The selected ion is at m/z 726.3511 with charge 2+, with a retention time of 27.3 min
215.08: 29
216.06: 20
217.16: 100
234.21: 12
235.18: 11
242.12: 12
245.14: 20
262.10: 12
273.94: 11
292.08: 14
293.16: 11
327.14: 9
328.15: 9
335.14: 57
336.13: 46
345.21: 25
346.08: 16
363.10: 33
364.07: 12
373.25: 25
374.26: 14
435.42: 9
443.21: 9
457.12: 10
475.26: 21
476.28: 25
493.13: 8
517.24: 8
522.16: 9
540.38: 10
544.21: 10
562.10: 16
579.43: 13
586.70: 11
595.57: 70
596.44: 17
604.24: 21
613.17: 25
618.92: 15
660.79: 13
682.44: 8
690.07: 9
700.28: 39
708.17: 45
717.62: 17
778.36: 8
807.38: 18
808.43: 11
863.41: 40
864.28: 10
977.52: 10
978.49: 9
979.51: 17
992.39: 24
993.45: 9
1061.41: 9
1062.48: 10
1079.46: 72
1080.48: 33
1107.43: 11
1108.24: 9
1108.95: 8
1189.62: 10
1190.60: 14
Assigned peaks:
- 217.16: a2+
- 245.14: b2+
- 262.10: y2+
- 345.21: a3+ or y3-H2O+
- 363.10: y3+
- 364.07: y3+ isotope
- 373.25: b3+
- 443.21: b4-NH3+
- 476.28: y4+
- 540.38: y9++
- 604.24: y10++
- 613.17: y5+
- 660.79: y11++
- 682.44: y6-H2O+
- 700.28: y6+
- 717.62: precursor-H2O++
- 863.41: y7+
- 864.28: y7+ isotope
- 992.39: y8+
- 993.45: y8+ isotope
- 1062.48: y9-NH3+
- 1079.46: y9+
- 1080.48: y9+ isotope
- 1190.60: b10+
Best hit: MLQSEYSHLTSR
Estimated confidence: 99%
Formula: C61H98N18O21S
Theoretical neutral mass: 1450.6875 Da
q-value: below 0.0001
Source protein: Polyketide synthase PksL (pksL, Q05470)
Protein's organism: Bacillus subtilis
Neutral mass: 1450.688 Da
Order taken from the database: S11-R12

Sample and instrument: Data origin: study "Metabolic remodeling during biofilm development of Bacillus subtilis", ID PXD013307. Sample species: Bacillus subtilis subsp. subtilis NCIB 3610 = ATCC 6051 = DSM 10. Experimental condition: strain: NCIB 3610; material: pellicle biofilm cells; time: 32 h. Digest: trypsin. Fragmentation technique: HCD. Fragment tolerance: 0.5 m/z.